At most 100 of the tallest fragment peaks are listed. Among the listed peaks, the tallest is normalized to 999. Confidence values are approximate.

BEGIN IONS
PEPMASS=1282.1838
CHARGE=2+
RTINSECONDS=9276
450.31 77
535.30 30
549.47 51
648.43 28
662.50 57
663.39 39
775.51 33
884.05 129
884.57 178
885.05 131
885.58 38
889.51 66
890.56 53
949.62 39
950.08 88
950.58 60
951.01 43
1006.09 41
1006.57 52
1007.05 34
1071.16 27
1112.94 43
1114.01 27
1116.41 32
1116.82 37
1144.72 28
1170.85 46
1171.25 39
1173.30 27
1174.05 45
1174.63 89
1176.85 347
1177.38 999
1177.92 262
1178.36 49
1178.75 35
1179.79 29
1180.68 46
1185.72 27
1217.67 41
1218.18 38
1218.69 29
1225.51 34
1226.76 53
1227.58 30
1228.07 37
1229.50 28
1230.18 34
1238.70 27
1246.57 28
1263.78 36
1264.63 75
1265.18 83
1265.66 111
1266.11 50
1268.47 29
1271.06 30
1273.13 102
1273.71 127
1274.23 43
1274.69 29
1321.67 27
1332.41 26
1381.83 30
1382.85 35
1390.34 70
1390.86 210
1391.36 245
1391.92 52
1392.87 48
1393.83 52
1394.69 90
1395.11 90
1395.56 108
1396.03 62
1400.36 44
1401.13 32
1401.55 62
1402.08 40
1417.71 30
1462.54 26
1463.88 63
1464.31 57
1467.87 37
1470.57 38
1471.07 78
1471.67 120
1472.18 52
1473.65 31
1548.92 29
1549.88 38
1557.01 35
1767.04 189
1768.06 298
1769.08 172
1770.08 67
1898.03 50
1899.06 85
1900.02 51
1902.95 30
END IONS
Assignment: EFFEIMPNYAK[+304.2054]NIIVGFAR [0.90]
Modified residues: an iTRAQ 8-plex tag on K11; Theoretical neutral mass: 2562.3612 Da; Mass error: -3.2 ppm; Matched intensity: 11%; Bonds covered: 7 of 18; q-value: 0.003; Species: Homo sapiens; Measured neutral mass: 2562.353 Da; Residues the ladder does not order: E1-I5, P7-K11, G16-R19
Identified fragments: 1767.04 = y13; 884.05 = y13^2; 1273.13 = parent-18^2; 450.31 = y4; 889.51 = y8; 662.50 = y6; 549.47 = y5; 1898.03 = y14; 1225.51 = b10-17; 775.51 = y7; 535.30 = b4-18; 648.43 = b5-18

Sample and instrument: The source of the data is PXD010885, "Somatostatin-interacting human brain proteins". Sampled organism(s): Homo sapiens. Streptavidin bead capture with biotinylated SST baits, acidic elution, TCEP reduction, 4-vinylpyridine alkylation, trypsin digestion, iTRAQ 8-plex labelling, pooled; C18 or high pH fractionation; nanoLC C18 on Orbitrap Fusion, SPS-MS3 (CID MS2, HCD MS3). Recorded for this sample: material: brain frontal lobe extract; clinical group: non-dementia postmortem; extract: streptavidin affinity capture eluate with biotinylated somatostatin peptide baits; mixed baits: SST28, SST14, SST14Δ7–10 control. Enzyme: trypsin. Fragmentation by CID; spectra measured on Orbitrap Fusion ETD. Fragment m/z values are accurate only to about 0.5.